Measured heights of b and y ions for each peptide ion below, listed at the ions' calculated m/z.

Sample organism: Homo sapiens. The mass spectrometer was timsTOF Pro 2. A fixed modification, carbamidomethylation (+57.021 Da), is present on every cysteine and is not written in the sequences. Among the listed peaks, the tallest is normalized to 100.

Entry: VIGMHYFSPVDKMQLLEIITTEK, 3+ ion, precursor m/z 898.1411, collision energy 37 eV
377.203,"39" y3
401.222,"35" b4
424.710,"51" b7²⁺
478.251,"50" y4
538.281,"61" b5
594.348,"67" y10²⁺
659.868,"100" y11²⁺
687.847,"41" b12²⁺
701.344,"41" b6
704.419,"27" y6
723.915,"49" y12²⁺
753.368,"66" b13²⁺
781.429,"65" y13²⁺
817.397,"85" b14²⁺
833.461,"96" y7
848.412,"84" b7
873.939,"57" b15²⁺
923.006,"77" y16²⁺
930.481,"50" b16²⁺
935.444,"79" b8
946.546,"39" y8
995.002,"55" b17²⁺
996.540,"75" y17²⁺
1051.544,"28" b18²⁺
1059.630,"61" y9
1078.071,"66" y18²⁺
1131.566,"86" b10
1146.601,"43" y19²⁺
1240.632,"54" y21²⁺
1246.593,"58" b11
1273.655,"82" b22²⁺
1374.688,"18" b12

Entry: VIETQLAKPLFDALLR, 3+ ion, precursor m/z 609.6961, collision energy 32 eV
342.202,"30" b3
401.287,"37" y3
424.255,"25" y7²⁺
443.250,"41" b4
472.324,"50" y4
536.829,"26" y9²⁺
587.351,"48" y5
628.890,"39" y11²⁺
684.393,"22" b6
692.919,"26" y12²⁺
734.420,"32" y6
743.443,"32" y13²⁺
770.443,"4" b14²⁺
807.964,"68" y14²⁺
847.504,"8" y7
864.506,"62" y15²⁺
944.556,"100" y8
1072.651,"14" y9
1143.688,"41" y10
1256.772,"17" y11

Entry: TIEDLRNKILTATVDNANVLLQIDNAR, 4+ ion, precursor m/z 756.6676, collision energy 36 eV
459.209,"14" b4
475.226,"20" y4
588.310,"79" y5
716.369,"30" y6
735.420,"62" b13²⁺
829.453,"100" y7
842.467,"63" b15²⁺
899.489,"52" b16²⁺
942.537,"67" y8
971.024,"69" y18²⁺
992.029,"27" b18²⁺
1041.605,"36" y9
1098.105,"23" b20²⁺
1154.647,"34" b21²⁺
1155.648,"30" y10
1196.700,"39" b10
1368.785,"43" b12

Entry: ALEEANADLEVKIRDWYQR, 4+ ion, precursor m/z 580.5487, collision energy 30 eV
314.171,"58" b3
462.228,"28" y6²⁺
466.241,"19" y3
518.770,"14" y7²⁺
582.817,"100" y8²⁺
632.352,"29" y9²⁺
652.320,"44" y4
696.873,"44" y10²⁺
699.331,"8" b7
753.415,"42" y11²⁺
767.347,"26" y5
810.928,"67" y12²⁺
846.447,"64" y13²⁺
903.468,"34" y14²⁺
923.448,"13" y6
938.987,"41" y15²⁺
1003.508,"30" y16²⁺
1009.005,"23" b17²⁺

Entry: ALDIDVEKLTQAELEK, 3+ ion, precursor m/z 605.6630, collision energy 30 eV
276.155,"33" y2
300.155,"23" b3
389.239,"3" y3
442.740,"23" b8²⁺
518.282,"16" y4
528.266,"27" b5
589.319,"24" y5
594.827,"25" y10²⁺
644.361,"27" y11²⁺
701.875,"59" y12²⁺
717.378,"14" y6
756.377,"32" b7
758.417,"31" y13²⁺
815.930,"100" y14²⁺
818.425,"44" y7
872.472,"28" y15²⁺
931.509,"35" y8
997.556,"20" b9
1059.604,"18" y9
1188.647,"14" y10

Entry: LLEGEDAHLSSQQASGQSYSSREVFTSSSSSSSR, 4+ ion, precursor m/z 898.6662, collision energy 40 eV
516.733,"50" y10²⁺
523.247,"46" y5
610.279,"39" y6
657.309,"27" b6
697.311,"99" y7
704.839,"42" b13²⁺
752.355,"33" y14²⁺
784.343,"100" y8
795.871,"27" y15²⁺
812.384,"24" b16²⁺
865.405,"26" b8
877.403,"27" y16²⁺
885.391,"42" y9
920.919,"60" y17²⁺
978.489,"14" b9
984.948,"37" y18²⁺
1013.459,"7" y19²⁺
1032.459,"42" y10
1056.975,"27" y20²⁺
1092.494,"88" y21²⁺
1152.553,"14" b11
1156.523,"36" y22²⁺
1364.126,"29" y26²⁺

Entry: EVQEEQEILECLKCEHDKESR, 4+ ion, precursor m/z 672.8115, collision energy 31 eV
262.151,"30" y2
357.177,"29" b3
386.191,"42" y6²⁺
391.194,"32" y3
450.712,"48" y7²⁺
519.289,"37" y4
530.727,"29" y8²⁺
594.775,"52" y9²⁺
615.262,"39" b5
634.315,"21" y5
651.317,"29" y10²⁺
731.332,"63" y11²⁺
743.321,"22" b6
771.374,"32" y6
795.854,"35" y12²⁺
852.396,"100" y13²⁺
872.363,"34" b7
900.417,"18" y7
908.938,"25" y14²⁺
973.459,"77" y15²⁺
1027.962,"26" b16²⁺
1037.488,"13" y16²⁺
1060.448,"16" y8
1102.010,"24" y17²⁺
1188.543,"4" y9
1301.627,"5" y10

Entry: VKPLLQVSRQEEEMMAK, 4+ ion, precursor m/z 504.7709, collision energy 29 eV
325.223,"64" b3
349.190,"100" y3
438.307,"19" b4
480.231,"32" y4
551.392,"32" b5
609.273,"70" y5
619.779,"40" y10²⁺
669.313,"80" y11²⁺
733.342,"43" y12²⁺
738.316,"17" y6
768.923,"69" b13²⁺
789.884,"36" y13²⁺
846.426,"75" y14²⁺
894.953,"95" y15²⁺

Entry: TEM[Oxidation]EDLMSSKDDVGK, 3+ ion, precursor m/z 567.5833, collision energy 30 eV
418.211,"59" y8²⁺
483.732,"69" y9²⁺
533.257,"65" y5
540.274,"67" y10²⁺
597.787,"50" y11²⁺
622.203,"53" b5
662.308,"53" y12²⁺
735.826,"50" y13²⁺
748.384,"13" y7
800.347,"42" y14²⁺
835.416,"100" y8
953.359,"40" b8
966.456,"20" y9
1194.567,"39" y11

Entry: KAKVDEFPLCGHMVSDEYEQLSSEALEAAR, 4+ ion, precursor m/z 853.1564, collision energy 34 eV
317.193,"42" y3
446.236,"83" y4
467.235,"46" y9²⁺
514.792,"31" b9²⁺
523.777,"37" y10²⁺
559.320,"47" y5
587.807,"42" y11²⁺
630.357,"31" y6
671.372,"13" b6
691.848,"29" b12²⁺
757.368,"41" b13²⁺
759.400,"31" y7
806.902,"27" b14²⁺
818.441,"23" b7
846.432,"100" y8
907.932,"48" b16²⁺
933.464,"57" y9
972.453,"38" b17²⁺
1028.578,"26" b9
1046.548,"30" y10
1053.985,"41" b18²⁺
1118.506,"99" b19²⁺
1174.606,"20" y11
1182.535,"64" b20²⁺
1239.077,"19" b21²⁺
1282.593,"33" b22²⁺
1326.109,"29" b23²⁺

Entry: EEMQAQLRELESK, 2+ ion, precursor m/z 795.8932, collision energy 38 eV
259.092,"72" b2
363.187,"66" y3
476.271,"65" y4
518.192,"64" b4
589.229,"22" b5
605.314,"43" y5
717.287,"35" b6
761.415,"100" y6
830.371,"41" b7
874.499,"52" y7
986.472,"48" b8
1002.558,"51" y8
1073.595,"42" y9
1115.515,"29" b9
1201.654,"51" y10
1228.599,"61" b10
1332.694,"20" y11
1357.642,"49" b11
1444.674,"10" b12